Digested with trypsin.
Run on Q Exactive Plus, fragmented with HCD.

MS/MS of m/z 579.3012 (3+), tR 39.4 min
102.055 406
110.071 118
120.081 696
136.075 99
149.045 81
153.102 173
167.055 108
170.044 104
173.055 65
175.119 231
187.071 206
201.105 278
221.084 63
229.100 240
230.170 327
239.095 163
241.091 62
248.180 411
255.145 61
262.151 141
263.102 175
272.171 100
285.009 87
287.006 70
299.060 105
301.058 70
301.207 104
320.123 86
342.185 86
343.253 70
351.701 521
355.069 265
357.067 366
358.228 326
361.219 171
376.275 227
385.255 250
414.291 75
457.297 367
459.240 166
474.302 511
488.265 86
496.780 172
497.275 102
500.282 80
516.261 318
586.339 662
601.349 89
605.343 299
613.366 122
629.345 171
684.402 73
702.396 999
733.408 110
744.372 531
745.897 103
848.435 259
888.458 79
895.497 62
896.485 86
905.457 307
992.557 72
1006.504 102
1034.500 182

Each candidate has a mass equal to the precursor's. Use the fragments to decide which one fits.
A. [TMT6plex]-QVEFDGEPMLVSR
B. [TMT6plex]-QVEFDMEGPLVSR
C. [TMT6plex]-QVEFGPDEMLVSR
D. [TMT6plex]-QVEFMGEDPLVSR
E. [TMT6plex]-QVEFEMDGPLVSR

[TMT6plex]-QVEFDGEPMLVSR, labeled A. Matching the b and y ions to the spectrum gives 15 for A, 10 for B, 9 for C, 8 for D and 8 for E.

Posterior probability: 99%
Identified fragments: y1 +R at 175.119, y2 +S at 262.151, y3 +V at 361.219, y4 +L at 474.302, y5 +M at 605.343, y6 +P at 702.396, y6²⁺ at 351.701, y8 +GE at 888.458, b1 +[TMT6plex]-Q at 358.228, b2 +V at 457.297, b3 +E at 586.339, b4 +F at 733.408, b5 +D at 848.435, b6 +G at 905.457, b7 +E at 1034.500, a7 at 1006.504, DG internal at 173.055, GE internal at 187.071, PM-CO internal at 201.105, PM internal at 229.100, FD internal at 263.102, FDG internal at 320.123, PML internal at 342.185, imm. E at 102.055, imm. F at 120.081, whole tag at 230.170